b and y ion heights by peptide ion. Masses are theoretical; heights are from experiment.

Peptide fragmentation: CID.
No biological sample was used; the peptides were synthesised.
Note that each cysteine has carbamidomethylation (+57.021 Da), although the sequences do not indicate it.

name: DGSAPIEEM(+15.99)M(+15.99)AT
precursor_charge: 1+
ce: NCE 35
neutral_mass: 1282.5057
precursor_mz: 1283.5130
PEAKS
  mz:485.173; height:4; id:y4
  mz:614.216; height:3; id:y5
  mz:670.304; height:1; id:b7
  mz:743.259; height:6; id:y6
  mz:799.347; height:5; id:b8
  mz:946.382; height:8; id:b9
  mz:953.395; height:100; id:y8
  mz:1024.433; height:26; id:y9
  mz:1093.418; height:15; id:b10
  mz:1111.465; height:4; id:y10
  mz:1164.455; height:46; id:b11
  mz:1168.486; height:4; id:y11
$$$$

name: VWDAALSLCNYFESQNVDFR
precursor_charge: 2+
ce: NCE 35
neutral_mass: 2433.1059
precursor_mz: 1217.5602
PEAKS
  mz:401.182; height:2; id:b3
  mz:437.214; height:20; id:y3
  mz:536.283; height:12; id:y4
  mz:543.256; height:10; id:b5
  mz:650.326; height:39; id:y5
  mz:652.799; height:6; id:y10^2+
  mz:656.340; height:24; id:b6
  mz:709.820; height:8; id:y11^2+
  mz:743.372; height:8; id:b7
  mz:778.384; height:16; id:y6
  mz:789.836; height:2; id:y12^2+
  mz:846.378; height:4; id:y13^2+
  mz:856.456; height:25; id:b8
  mz:865.416; height:75; id:y7
  mz:889.894; height:8; id:y14^2+
  mz:946.436; height:4; id:y15^2+
  mz:981.954; height:6; id:y16^2+
  mz:994.459; height:39; id:y8
  mz:1016.487; height:6; id:b9
  mz:1017.473; height:12; id:y17^2+
  mz:1074.986; height:8; id:y18^2+
  mz:1130.530; height:18; id:b10
  mz:1141.527; height:82; id:y9
  mz:1168.026; height:14; id:y19^2+
  mz:1293.593; height:29; id:b11
  mz:1304.591; height:37; id:y10
  mz:1418.634; height:41; id:y11
  mz:1440.662; height:16; id:b12
  mz:1569.704; height:41; id:b13
  mz:1578.664; height:100; id:y12
  mz:1656.736; height:12; id:b14
  mz:1691.748; height:53; id:y13
  mz:1778.780; height:84; id:y14
  mz:1784.795; height:18; id:b15
  mz:1891.864; height:24; id:y15
  mz:1898.838; height:6; id:b16
  mz:1962.901; height:4; id:y16
  mz:1997.906; height:49; id:b17
$$$$

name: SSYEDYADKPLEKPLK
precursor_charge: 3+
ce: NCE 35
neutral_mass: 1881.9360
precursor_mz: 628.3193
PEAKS
  mz:338.135; height:2; id:b3
  mz:357.250; height:2; id:y3
  mz:412.766; height:10; id:y7^2+
  mz:467.177; height:4; id:b4
  mz:476.813; height:25; id:y8^2+
  mz:485.345; height:5; id:y4
  mz:534.327; height:4; id:y9^2+
  mz:582.204; height:4; id:b5
  mz:614.387; height:4; id:y5
  mz:651.377; height:14; id:y11^2+
  mz:699.807; height:4; id:b12^2+
  mz:708.890; height:30; id:y12^2+
  mz:727.471; height:4; id:y6
  mz:745.268; height:2; id:b6
  mz:763.854; height:6; id:b13^2+
  mz:773.412; height:79; id:y13^2+
  mz:816.305; height:1; id:b7
  mz:824.524; height:11; id:y7
  mz:854.943; height:100; id:y14^2+
  mz:868.923; height:5; id:b15^2+
  mz:898.459; height:16; id:y15^2+
  mz:931.332; height:6; id:b8
  mz:952.619; height:2; id:y8
  mz:1059.427; height:2; id:b9
$$$$

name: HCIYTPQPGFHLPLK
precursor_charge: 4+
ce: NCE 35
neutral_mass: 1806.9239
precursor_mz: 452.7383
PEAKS
  mz:147.113; height:2; id:y1
  mz:287.626; height:7; id:b4^2+
  mz:303.517; height:3; id:y8^3+
  mz:304.200; height:2; id:y5^2+
  mz:338.150; height:36; id:b5^2+
  mz:357.250; height:8; id:y3
  mz:377.734; height:9; id:y6^2+
  mz:378.554; height:55; id:y10^3+
  mz:386.676; height:6; id:b6^2+
  mz:406.245; height:3; id:y7^2+
  mz:411.181; height:7; id:b3
  mz:412.236; height:5; id:y11^3+
  mz:454.771; height:10; id:y8^2+
  mz:470.334; height:4; id:y4
  mz:518.801; height:4; id:y9^2+
  mz:554.613; height:2; id:b14^3+
  mz:567.327; height:100; id:y10^2+
  mz:574.244; height:12; id:b4
  mz:601.277; height:2; id:b10^2+
  mz:607.393; height:2; id:y5
  mz:617.851; height:17; id:y11^2+
  mz:675.292; height:13; id:b5
  mz:754.461; height:5; id:y6
  mz:811.482; height:2; id:y7
  mz:908.535; height:1; id:y8
$$$$

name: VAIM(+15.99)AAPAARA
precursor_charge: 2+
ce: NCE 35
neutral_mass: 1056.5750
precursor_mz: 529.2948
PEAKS
  mz:171.113; height:1; id:b2
  mz:243.145; height:11; id:y5^2+
  mz:246.156; height:3; id:y2
  mz:284.197; height:2; id:b3
  mz:314.182; height:13; id:y7^2+
  mz:317.193; height:2; id:y3
  mz:388.230; height:6; id:y4
  mz:431.232; height:3; id:b4
  mz:444.242; height:29; id:y9^2+
  mz:479.761; height:1; id:y10^2+
  mz:484.771; height:27; id:b10^2+
  mz:485.283; height:100; id:y5
  mz:502.269; height:8; id:b5
  mz:556.320; height:12; id:y6
  mz:573.307; height:11; id:b6
  mz:627.357; height:9; id:y7
  mz:670.359; height:2; id:b7
  mz:741.396; height:2; id:b8
  mz:774.393; height:6; id:y8
  mz:812.433; height:3; id:b9
  mz:887.477; height:1; id:y9
$$$$

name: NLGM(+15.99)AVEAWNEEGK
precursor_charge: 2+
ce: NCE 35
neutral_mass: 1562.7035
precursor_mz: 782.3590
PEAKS
  mz:228.134; height:2; id:b2
  mz:285.156; height:3; id:b3
  mz:333.177; height:6; id:y3
  mz:417.193; height:2; id:y7^2+
  mz:432.191; height:10; id:b4
  mz:462.219; height:6; id:y4
  mz:503.228; height:10; id:b5
  mz:576.262; height:34; id:y5
  mz:602.297; height:26; id:b6
  mz:640.285; height:4; id:y11^2+
  mz:668.796; height:33; id:y12^2+
  mz:725.338; height:12; id:y13^2+
  mz:731.339; height:15; id:b7
  mz:762.342; height:39; id:y6
  mz:802.376; height:7; id:b8
  mz:833.379; height:49; id:y7
  mz:962.421; height:100; id:y8
  mz:988.456; height:14; id:b9
  mz:1061.490; height:42; id:y9
  mz:1102.499; height:5; id:b10
  mz:1132.527; height:36; id:y10
  mz:1231.541; height:6; id:b11
  mz:1279.562; height:9; id:y11
  mz:1336.584; height:30; id:y12
  mz:1360.584; height:8; id:b12
  mz:1417.605; height:2; id:b13
$$$$

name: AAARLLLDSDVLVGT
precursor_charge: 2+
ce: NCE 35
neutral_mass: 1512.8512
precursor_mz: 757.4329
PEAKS
  mz:276.155; height:4; id:y3
  mz:370.220; height:1; id:b4
  mz:389.239; height:8; id:y4
  mz:483.304; height:2; id:b5
  mz:488.308; height:2; id:y5
  mz:513.783; height:3; id:b10^2+
  mz:563.317; height:36; id:b11^2+
  mz:596.388; height:8; id:b6
  mz:603.335; height:3; id:y6
  mz:619.859; height:100; id:b12^2+
  mz:650.877; height:1; id:y12^2+
  mz:669.393; height:81; id:b13^2+
  mz:686.396; height:2; id:y13^2+
  mz:690.367; height:3; id:y7
  mz:697.904; height:34; id:b14^2+
  mz:709.472; height:13; id:b7
  mz:721.914; height:2; id:y14^2+
  mz:805.394; height:3; id:y8
  mz:824.499; height:11; id:b8
  mz:911.531; height:4; id:b9
  mz:918.478; height:4; id:y9
  mz:1026.558; height:6; id:b10
  mz:1125.626; height:40; id:b11
  mz:1238.710; height:39; id:b12
  mz:1337.779; height:8; id:b13
$$$$

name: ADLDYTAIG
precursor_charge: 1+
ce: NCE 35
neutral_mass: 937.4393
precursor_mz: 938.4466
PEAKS
  mz:415.182; height:1; id:b4
  mz:578.246; height:3; id:b5
  mz:679.293; height:7; id:b6
  mz:750.330; height:38; id:b7
  mz:752.383; height:17; id:y7
  mz:863.415; height:100; id:b8
  mz:867.409; height:1; id:y8
$$$$

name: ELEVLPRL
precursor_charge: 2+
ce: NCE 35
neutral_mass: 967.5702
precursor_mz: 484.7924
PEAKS
  mz:243.134; height:7; id:b2
  mz:288.203; height:2; id:y2
  mz:363.729; height:4; id:y6^2+
  mz:372.177; height:8; id:b3
  mz:385.256; height:97; id:y3
  mz:419.245; height:7; id:b7^2+
  mz:420.271; height:3; id:y7^2+
  mz:471.245; height:8; id:b4
  mz:498.340; height:100; id:y4
  mz:584.329; height:9; id:b5
  mz:597.408; height:23; id:y5
  mz:726.451; height:16; id:y6
  mz:837.483; height:1; id:b7
$$$$

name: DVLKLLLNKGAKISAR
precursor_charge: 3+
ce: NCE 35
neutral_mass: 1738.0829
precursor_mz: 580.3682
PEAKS
  mz:175.119; height:4; id:y1
  mz:215.103; height:14; id:b2
  mz:228.644; height:2; id:b4^2+
  mz:287.687; height:2; id:y5^2+
  mz:323.206; height:1; id:y6^2+
  mz:328.187; height:7; id:b3
  mz:333.188; height:10; id:y3
  mz:341.729; height:2; id:b6^2+
  mz:351.716; height:24; id:y7^2+
  mz:415.764; height:13; id:y8^2+
  mz:446.272; height:30; id:y4
  mz:455.292; height:3; id:b8^2+
  mz:456.282; height:6; id:b4
  mz:472.785; height:22; id:y9^2+
  mz:529.327; height:24; id:y10^2+
  mz:547.850; height:9; id:b10^2+
  mz:569.366; height:23; id:b5
  mz:574.367; height:38; id:y5
  mz:585.870; height:14; id:y11^2+
  mz:642.411; height:100; id:y12^2+
  mz:645.404; height:14; id:y6
  mz:647.416; height:14; id:b12^2+
  mz:682.450; height:12; id:b6
  mz:702.426; height:59; id:y7
  mz:703.958; height:28; id:b13^2+
  mz:706.459; height:91; id:y13^2+
  mz:747.474; height:3; id:b14^2+
  mz:763.001; height:64; id:y14^2+
  mz:782.993; height:3; id:b15^2+
  mz:795.534; height:8; id:b7
  mz:830.521; height:7; id:y8
  mz:909.577; height:2; id:b8
  mz:944.564; height:6; id:y9
  mz:1037.672; height:4; id:b9
  mz:1057.648; height:2; id:y10
  mz:1165.730; height:1; id:b11
$$$$

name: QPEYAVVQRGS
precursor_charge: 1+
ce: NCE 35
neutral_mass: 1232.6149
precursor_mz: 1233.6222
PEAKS
  mz:447.231; height:2; id:y4
  mz:546.299; height:4; id:y5
  mz:589.262; height:2; id:b5
  mz:645.368; height:4; id:y6
  mz:688.330; height:4; id:b6
  mz:716.405; height:5; id:y7
  mz:787.398; height:3; id:b7
  mz:879.468; height:100; id:y8
  mz:1008.511; height:84; id:y9
  mz:1071.558; height:14; id:b9
  mz:1105.564; height:8; id:y10
  mz:1128.580; height:19; id:b10
$$$$

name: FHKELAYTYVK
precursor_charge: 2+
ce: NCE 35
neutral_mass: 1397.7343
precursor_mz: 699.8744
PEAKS
  mz:246.181; height:2; id:y2
  mz:285.135; height:59; id:b2
  mz:409.245; height:3; id:y3
  mz:413.230; height:9; id:b3
  mz:429.242; height:1; id:y7^2+
  mz:495.756; height:1; id:b8^2+
  mz:510.292; height:8; id:y4
  mz:542.272; height:12; id:b4
  mz:557.811; height:10; id:y9^2+
  mz:577.287; height:6; id:b9^2+
  mz:626.340; height:42; id:y10^2+
  mz:655.356; height:14; id:b5
  mz:673.356; height:16; id:y5
  mz:726.393; height:10; id:b6
  mz:744.393; height:20; id:y6
  mz:857.477; height:25; id:y7
  mz:889.457; height:8; id:b7
  mz:986.519; height:58; id:y8
  mz:990.504; height:4; id:b8
  mz:1114.614; height:100; id:y9
  mz:1153.568; height:4; id:b9
  mz:1251.673; height:1; id:y10
  mz:1252.636; height:10; id:b10
$$$$

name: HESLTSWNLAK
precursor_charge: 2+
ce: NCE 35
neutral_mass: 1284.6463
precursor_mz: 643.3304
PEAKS
  mz:218.150; height:3; id:y2
  mz:267.109; height:31; id:b2
  mz:331.234; height:2; id:y3
  mz:354.141; height:5; id:b3
  mz:421.196; height:2; id:b7^2+
  mz:445.277; height:4; id:y4
  mz:467.225; height:4; id:b4
  mz:478.217; height:3; id:b8^2+
  mz:534.759; height:8; id:b9^2+
  mz:568.273; height:7; id:b5
  mz:570.278; height:1; id:b10^2+
  mz:631.356; height:8; id:y5
  mz:655.305; height:3; id:b6
  mz:718.388; height:13; id:y6
  mz:819.436; height:24; id:y7
  mz:841.384; height:5; id:b7
  mz:932.520; height:15; id:y8
  mz:955.427; height:9; id:b8
  mz:1019.552; height:100; id:y9
  mz:1068.511; height:9; id:b9
  mz:1139.548; height:12; id:b10
  mz:1148.595; height:30; id:y10
$$$$

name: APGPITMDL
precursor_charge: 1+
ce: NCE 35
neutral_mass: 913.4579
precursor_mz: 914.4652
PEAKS
  mz:436.255; height:23; id:b5
  mz:479.217; height:7; id:y4
  mz:537.303; height:11; id:b6
  mz:592.301; height:5; id:y5
  mz:668.344; height:34; id:b7
  mz:689.354; height:22; id:y6
  mz:746.375; height:38; id:y7
  mz:783.371; height:100; id:b8
  mz:843.428; height:28; id:y8
$$$$